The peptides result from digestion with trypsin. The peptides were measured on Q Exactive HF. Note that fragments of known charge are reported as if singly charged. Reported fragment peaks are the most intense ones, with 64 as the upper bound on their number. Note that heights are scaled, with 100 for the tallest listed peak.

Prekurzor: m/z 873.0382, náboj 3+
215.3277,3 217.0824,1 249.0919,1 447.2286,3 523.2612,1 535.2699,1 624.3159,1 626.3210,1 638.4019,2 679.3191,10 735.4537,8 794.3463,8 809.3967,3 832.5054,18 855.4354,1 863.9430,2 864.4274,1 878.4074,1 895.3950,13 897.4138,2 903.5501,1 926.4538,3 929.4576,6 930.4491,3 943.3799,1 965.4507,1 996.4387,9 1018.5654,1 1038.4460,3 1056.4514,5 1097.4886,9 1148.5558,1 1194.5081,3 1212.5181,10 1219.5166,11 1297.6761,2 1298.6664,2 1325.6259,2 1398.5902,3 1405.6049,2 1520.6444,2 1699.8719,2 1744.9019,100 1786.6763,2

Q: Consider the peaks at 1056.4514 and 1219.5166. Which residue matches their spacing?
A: A gap of 163.0652 fits tyrosine (Y), residue mass 163.0633.

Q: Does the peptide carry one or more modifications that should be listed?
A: Yes. Modification list: carbamidomethylation on C11 and carbamidomethylation on C21.

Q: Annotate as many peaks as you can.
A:
523.2612 b6
535.2699 y4
624.3159 b7
679.3191 y6
794.3463 y7
809.3967 b9
878.4074 b10-H2O
895.3950 y8
996.4387 y9
1038.4460 b11-H2O
1056.4514 b11
1097.4886 y10
1194.5081 y11-H2O
1212.5181 y11
1219.5166 b12
1398.5902 y12
1405.6049 b13
1520.6444 b14

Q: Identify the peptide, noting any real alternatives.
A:
- SGAGLHTANSC[Carbamidomethyl]YWDTTTDGSC[Carbamidomethyl]TVR, 99%

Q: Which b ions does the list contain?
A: b6, b7, b9, b11, b12, b13 and b14.

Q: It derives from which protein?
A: Dynein light chain Tctex-type 1 (dynlt3, Q6TGT3), residues 73 to 96.

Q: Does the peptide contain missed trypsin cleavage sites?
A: None were missed.